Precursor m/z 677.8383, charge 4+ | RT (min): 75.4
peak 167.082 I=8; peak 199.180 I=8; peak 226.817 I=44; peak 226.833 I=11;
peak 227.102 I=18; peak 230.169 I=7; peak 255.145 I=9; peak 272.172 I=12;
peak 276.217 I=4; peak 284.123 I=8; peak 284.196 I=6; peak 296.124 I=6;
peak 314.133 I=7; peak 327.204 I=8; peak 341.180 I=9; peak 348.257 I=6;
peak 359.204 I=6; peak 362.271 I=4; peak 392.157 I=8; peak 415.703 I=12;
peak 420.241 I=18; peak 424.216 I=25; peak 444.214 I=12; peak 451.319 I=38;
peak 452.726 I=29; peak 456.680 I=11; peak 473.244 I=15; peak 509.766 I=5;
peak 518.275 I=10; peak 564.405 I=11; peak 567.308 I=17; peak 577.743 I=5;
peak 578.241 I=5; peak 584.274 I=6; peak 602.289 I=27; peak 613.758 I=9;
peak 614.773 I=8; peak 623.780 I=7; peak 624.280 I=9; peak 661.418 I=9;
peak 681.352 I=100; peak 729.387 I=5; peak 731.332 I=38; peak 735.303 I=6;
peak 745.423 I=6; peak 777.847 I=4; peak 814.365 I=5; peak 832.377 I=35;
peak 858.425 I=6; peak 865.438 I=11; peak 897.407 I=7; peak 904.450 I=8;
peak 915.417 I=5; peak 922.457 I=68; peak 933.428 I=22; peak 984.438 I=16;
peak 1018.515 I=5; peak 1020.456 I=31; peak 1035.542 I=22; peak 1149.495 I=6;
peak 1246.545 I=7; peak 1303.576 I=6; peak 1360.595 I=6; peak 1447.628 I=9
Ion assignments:
m/z 272.172: y2 +PR
m/z 359.204: y3 +S
m/z 473.244: y4 +N
m/z 602.289: y5 +E
m/z 731.332: y6 +E
m/z 832.377: y7 +T
m/z 933.428: y8 +T
m/z 1020.456: y9 +S
m/z 1149.495: y10 +E
m/z 1246.545: y11 +P
m/z 623.780: y11++
m/z 1303.576: y12 +G
m/z 1360.595: y13 +G
m/z 1447.628: y14 +S
m/z 420.241: b1 +[TMTpro]-D
m/z 567.308: b2 +F
m/z 681.352: b3 +N
m/z 865.438: b5 +PS
m/z 922.457: b6 +G
m/z 1035.542: b7 +I
m/z 255.145: y2-NH3
m/z 584.274: y5-H2O
m/z 814.365: y7-H2O
m/z 915.417: y8-H2O
m/z 614.773: y11-H2O++
m/z 904.450: b6-H2O
m/z 1018.515: b7-NH3
m/z 227.102: internal PE
m/z 284.123: internal GPE
m/z 284.196: internal GII
m/z 296.124: internal PES-H2O
m/z 314.133: internal PES
m/z 624.280: y11++ 13C
Peptide call: [TMTpro]-DFNPSGIILSGGPESTTEENSPR
Est. probability: 0.99
Close rivals: n/a
Modified residues: a TMTpro tag on the N-terminus | Molecular formula: C109[13C]7H183N29[15N]2O43 | Monoisotopic mass: 2707.3262 Da | Observed mass: 2707.324 Da | Residues the ladder does not order: P4-S5, P22-R23

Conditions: Protease for the digest: trypsin. Analysis was carried out on Orbitrap Fusion Lumos.